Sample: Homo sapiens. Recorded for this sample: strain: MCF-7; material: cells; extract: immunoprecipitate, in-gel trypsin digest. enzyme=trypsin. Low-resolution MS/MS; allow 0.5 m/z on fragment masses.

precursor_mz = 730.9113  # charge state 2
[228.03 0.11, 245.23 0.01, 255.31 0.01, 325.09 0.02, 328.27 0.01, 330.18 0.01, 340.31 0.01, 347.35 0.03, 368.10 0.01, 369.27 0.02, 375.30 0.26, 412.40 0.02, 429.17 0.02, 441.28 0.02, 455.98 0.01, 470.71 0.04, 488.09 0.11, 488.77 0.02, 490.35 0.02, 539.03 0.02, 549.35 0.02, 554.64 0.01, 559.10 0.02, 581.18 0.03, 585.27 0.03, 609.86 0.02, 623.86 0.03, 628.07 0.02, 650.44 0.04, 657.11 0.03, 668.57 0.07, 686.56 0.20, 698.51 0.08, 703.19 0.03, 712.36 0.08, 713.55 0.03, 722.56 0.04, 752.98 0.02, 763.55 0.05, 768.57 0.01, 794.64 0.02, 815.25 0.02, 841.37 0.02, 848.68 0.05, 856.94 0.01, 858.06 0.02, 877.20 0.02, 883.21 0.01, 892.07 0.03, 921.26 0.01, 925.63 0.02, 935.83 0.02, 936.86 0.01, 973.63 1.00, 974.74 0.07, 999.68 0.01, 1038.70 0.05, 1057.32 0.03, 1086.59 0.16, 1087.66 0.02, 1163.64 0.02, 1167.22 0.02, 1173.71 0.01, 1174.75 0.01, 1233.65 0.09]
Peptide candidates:
#1 (+26.02)-SNFLPLLNIEFK (highly likely)
Calculated monoisotopic mass: 1459.8075 Da
Protein: DENN domain-containing protein 4C (DENND4C, Q5VZ89)
Protein's organism: Homo sapiens
Observed mass: 1459.808 Da
Assignments:
973.63: y8
375.30: b3
1086.59: y9
228.03: b2
1233.65: y10
698.51: b6
974.74: y8 isotope
763.55: y6
1038.70: b9
650.44: y5
347.35: a3
585.27: b5
1087.66: y9 isotope